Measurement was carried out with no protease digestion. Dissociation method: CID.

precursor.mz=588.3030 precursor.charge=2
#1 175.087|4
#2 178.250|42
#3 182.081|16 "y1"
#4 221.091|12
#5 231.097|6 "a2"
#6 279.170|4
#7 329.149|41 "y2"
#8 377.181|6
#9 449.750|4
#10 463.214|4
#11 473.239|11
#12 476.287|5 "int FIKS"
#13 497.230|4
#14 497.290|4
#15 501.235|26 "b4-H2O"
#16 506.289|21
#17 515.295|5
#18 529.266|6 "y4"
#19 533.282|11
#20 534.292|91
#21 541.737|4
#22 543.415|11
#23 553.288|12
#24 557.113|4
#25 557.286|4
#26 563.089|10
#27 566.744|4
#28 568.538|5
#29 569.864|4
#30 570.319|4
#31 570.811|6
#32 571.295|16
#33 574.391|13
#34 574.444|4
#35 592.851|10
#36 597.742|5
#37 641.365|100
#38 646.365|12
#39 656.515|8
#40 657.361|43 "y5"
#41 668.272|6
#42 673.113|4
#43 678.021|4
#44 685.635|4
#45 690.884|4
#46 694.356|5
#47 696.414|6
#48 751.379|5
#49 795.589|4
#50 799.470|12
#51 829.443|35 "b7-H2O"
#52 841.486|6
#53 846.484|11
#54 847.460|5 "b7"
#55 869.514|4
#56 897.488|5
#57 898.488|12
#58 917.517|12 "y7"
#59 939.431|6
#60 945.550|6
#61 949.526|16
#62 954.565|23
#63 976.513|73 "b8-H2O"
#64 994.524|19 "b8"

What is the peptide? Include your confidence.
EEFIKSIFY
Assignment confidence: 99%
Could also be: none found

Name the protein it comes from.
DNA repair and recombination protein RAD54B (RAD54B, Q9Y620), residues 395 to 403.

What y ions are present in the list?
y1, y2, y4, y5 and y7.